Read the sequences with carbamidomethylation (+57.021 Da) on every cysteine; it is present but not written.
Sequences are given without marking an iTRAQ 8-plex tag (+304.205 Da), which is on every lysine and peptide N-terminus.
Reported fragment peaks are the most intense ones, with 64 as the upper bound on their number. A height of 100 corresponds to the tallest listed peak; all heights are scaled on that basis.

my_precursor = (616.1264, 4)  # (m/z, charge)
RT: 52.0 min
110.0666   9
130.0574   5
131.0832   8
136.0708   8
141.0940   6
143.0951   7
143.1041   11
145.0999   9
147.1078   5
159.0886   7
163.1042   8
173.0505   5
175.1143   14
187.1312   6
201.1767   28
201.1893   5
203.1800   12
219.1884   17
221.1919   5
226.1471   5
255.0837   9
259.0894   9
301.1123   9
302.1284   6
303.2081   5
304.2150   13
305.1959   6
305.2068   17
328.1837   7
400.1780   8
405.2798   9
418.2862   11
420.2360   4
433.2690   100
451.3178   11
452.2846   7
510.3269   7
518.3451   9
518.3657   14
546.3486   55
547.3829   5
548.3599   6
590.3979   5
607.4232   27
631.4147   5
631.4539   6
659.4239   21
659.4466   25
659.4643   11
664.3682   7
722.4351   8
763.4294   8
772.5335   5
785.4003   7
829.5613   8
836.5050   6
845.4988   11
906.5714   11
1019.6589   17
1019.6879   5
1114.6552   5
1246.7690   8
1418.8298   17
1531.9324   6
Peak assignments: 607.4232: y_2 +KR | 304.2150: y_2++ | 722.4351: y_3 +D | 906.5714: y_5 +AL | 1019.6589: y_6 +L | 510.3269: y_6++ | 1246.7690: y_8 +QV | 1418.8298: y_10 +GD | 1531.9324: y_11 +I | 845.4988: y_13++ +GT | 433.2690: b_1 +Q | 546.3486: b_2 +L | 659.4466: b_3 +L | 772.5335: b_4 +I | 829.5613: b_5 +G | 590.3979: y_2-NH3 | 836.5050: y_13-H2O++ | 405.2798: a_1 | 518.3657: a_2 | 631.4539: a_3
Interpretation: QLLIGTIGDQVLALDKR
Match confidence: 99%
Also possible: none close
Modified residues: only the fixed ones | Formula: C96[13C]14H193N29[15N]2O31 | Mass error: -5.0 ppm | Share of listed intensity explained: 49% | Bonds covered: 12 of 16 | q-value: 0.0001 | Precursor neutral mass: 2460.476 Da | Order not fixed by the main ion series: G8-D9, Q10-V11, A13-L14, K16-R17

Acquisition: Sample: Arachis hypogaea. Recorded for this sample: run type: fraction series; material: shell; extract: high-pH reversed-phase peptide fraction; itraq channels: mixed treatment conditions. Cleaved with trypsin. Recorded on TripleTOF 5600.